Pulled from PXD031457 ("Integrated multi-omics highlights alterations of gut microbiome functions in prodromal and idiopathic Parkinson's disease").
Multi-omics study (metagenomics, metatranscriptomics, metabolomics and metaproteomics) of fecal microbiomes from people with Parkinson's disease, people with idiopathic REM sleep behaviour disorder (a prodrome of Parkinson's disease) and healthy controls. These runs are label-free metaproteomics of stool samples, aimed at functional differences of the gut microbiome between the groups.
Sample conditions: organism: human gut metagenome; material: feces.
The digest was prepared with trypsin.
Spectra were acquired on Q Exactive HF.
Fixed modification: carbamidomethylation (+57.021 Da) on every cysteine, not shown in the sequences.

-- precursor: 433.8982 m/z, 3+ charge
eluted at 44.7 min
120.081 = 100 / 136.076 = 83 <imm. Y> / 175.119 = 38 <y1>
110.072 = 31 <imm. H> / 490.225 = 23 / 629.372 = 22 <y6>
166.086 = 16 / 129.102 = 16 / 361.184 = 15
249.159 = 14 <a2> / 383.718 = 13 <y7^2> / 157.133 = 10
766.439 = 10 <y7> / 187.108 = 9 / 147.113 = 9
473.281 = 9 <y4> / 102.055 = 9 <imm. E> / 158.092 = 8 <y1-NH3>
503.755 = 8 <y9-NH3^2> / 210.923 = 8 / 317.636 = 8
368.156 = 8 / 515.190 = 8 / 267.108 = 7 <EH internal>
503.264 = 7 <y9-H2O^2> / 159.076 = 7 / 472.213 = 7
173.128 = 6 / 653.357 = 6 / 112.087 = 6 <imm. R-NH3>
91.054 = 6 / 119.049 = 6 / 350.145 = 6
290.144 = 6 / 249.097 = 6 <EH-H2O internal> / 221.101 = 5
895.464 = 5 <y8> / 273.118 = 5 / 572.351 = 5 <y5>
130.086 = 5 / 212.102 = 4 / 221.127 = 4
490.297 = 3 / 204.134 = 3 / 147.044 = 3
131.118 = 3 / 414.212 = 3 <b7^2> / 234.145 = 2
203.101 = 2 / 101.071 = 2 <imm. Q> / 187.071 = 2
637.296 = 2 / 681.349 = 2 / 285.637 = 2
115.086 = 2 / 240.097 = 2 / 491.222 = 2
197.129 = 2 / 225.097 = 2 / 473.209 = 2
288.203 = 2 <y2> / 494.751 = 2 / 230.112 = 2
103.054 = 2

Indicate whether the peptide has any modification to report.
No reportable modification.

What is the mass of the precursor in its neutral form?
1298.673 Da, obtained as 3 × (m/z − 1.00728).

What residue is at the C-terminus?
Arginine (R).

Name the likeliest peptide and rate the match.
{"YLQEHGVNALR": "99%"}

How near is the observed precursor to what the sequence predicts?
The mass error is -0.3 ppm, as the calculated m/z is 433.8983.

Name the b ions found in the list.
b7.

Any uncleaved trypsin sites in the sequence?
No, none.